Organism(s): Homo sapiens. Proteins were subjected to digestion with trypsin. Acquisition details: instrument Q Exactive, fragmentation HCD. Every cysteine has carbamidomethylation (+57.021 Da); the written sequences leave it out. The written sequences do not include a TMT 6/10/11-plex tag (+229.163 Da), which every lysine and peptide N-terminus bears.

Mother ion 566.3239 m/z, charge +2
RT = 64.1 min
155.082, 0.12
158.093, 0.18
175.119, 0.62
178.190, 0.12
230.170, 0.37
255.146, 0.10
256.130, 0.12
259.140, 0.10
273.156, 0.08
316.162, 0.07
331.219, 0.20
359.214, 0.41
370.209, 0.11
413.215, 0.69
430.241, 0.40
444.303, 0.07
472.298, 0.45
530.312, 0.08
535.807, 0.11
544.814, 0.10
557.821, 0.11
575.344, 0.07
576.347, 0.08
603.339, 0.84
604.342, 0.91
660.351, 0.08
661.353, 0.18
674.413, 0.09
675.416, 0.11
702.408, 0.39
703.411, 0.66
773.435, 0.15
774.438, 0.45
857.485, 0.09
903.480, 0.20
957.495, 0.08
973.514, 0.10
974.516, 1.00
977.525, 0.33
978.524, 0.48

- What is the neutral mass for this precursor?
  The expression (m/z − 1.00728) × 2 evaluates to 1130.633 Da.

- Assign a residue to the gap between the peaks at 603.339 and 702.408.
  Observed 99.069, residue mass 99.068, matched to valine (V).

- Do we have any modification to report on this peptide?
  Modifications to report: none.

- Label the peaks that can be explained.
  * 175.119 = y1
* 430.241 = y4
* 660.351 = y6
* 773.435 = y7
* 359.214 = b1
* 472.298 = b2
* 603.339 = b3
* 702.408 = b4
* 158.093 = y1-NH3
* 259.140 = y2-NH3
* 316.162 = y3-NH3
* 413.215 = y4-NH3
* 331.219 = a1
* 444.303 = a2
* 575.344 = a3
* 674.413 = a4
* 155.082 = int(PG)
* 256.130 = int(PGT)
* 230.170 = tag ion

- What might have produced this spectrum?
  ELMVPGTR
Certainty: 0.99

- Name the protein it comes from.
  Putative tenascin-XA (TNXA, Q16473), residues 196 to 203 (shared; other genes: 1).

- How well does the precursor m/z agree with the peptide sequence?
  Calculation gives m/z 566.3233, hence an error of +1.0 ppm.

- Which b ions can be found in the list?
  b1, b2, b3 and b4.

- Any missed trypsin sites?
  None were missed.